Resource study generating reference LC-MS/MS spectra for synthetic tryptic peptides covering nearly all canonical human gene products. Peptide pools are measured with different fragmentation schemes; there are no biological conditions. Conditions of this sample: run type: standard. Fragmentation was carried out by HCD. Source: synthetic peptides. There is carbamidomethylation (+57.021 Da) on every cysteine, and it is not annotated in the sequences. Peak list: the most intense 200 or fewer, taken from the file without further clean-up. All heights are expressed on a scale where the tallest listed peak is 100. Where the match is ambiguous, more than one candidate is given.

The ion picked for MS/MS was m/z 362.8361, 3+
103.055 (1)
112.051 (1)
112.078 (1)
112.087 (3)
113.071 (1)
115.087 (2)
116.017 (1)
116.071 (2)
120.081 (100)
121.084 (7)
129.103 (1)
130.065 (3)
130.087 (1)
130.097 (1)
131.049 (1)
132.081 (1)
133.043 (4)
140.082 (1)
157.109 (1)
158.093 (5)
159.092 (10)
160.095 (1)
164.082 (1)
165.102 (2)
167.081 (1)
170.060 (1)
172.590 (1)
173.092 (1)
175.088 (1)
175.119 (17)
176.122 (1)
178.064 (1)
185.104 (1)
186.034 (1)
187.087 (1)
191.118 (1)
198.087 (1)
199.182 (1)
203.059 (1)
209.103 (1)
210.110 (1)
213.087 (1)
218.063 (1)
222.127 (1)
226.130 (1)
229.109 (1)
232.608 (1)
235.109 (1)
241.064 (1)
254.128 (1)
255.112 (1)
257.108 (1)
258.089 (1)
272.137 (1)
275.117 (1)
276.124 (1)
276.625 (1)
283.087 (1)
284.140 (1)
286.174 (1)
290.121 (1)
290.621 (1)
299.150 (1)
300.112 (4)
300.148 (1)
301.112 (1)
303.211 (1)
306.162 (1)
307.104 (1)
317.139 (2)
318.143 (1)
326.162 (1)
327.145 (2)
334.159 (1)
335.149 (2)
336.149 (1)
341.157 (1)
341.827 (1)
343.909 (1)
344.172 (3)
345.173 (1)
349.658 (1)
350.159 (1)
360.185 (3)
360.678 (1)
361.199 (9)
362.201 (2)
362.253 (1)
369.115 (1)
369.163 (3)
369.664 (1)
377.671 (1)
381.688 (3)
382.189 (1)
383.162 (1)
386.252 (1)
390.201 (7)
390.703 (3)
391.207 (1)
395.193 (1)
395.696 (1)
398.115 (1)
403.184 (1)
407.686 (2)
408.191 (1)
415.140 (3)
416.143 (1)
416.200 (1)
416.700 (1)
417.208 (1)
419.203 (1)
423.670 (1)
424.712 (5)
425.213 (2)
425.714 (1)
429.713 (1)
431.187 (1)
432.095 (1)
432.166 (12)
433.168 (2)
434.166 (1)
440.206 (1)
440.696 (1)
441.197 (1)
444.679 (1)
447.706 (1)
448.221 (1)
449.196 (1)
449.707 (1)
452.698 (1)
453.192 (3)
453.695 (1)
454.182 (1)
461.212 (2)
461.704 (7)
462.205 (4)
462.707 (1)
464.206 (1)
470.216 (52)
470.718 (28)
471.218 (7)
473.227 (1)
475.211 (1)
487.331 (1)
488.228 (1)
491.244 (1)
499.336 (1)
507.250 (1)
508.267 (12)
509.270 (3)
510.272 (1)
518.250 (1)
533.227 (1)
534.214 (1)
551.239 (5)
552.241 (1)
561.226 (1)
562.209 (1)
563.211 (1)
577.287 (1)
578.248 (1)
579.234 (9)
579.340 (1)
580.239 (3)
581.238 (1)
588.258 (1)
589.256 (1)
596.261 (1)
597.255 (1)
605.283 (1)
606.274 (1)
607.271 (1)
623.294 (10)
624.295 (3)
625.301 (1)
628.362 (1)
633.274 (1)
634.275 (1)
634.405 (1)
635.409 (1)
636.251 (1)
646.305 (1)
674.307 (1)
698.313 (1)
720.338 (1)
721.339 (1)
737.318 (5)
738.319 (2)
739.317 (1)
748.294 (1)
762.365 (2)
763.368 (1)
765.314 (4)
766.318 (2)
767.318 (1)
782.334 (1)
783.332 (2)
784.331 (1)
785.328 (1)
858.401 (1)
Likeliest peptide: FCRDFWR
Confidence in the match: 99%
Next best: none close
Modified residues: only the fixed ones
Elemental formula: C50H67N15O11S
Theoretical neutral mass: 1085.4865 Da
Share of listed intensity explained: 75%
Bonds covered: 6 of 6
Ion assignments:
y1 +R	175.119
y2 +W	361.199
y3 +F	508.267
y4 +D	623.294
y5^2 +R	390.201
y6^2 +C	470.216
b3 +FCR	464.206
b3^2	232.608
b4 +D	579.234
b4^2	290.121
y1-18	157.109
y1-17	158.093
y2-17	344.172
y2-17^2	172.590
y3-17	491.244
y4-18	605.283
y5-17	762.365
y5-17^2	381.688
y6-18^2	461.212
y6-17^2	461.704
b4-18	561.226
b4-17	562.209
a4	551.239
int. RD	272.137
int. CR	317.139
int. RDF	419.203
int. CRD	432.166
imm. R-17	112.087
imm. F	120.081
imm. C(cam)	133.043
imm. W	159.092
imm. F+i	121.084
imm. W+i	160.095
y2-17^2+i	173.092
y1+i	176.122
b4^2+i	290.621
int. CR+i	318.143
y2-17+i	345.173
y2+i	362.201
y5-17^2+i	382.189
y5^2+i	390.703
y5^2+2i	391.207
int. CRD+i	433.168
y6-17^2+i	462.205
y6-17^2+2i	462.707
y6^2+i	470.718
y6^2+2i	471.218
y3+i	509.270
y3+2i	510.272
a4+i	552.241
b4-17+i	563.211
b4+i	580.239
b4+2i	581.238
y4+i	624.295
y4+2i	625.301
y5-17+i	763.368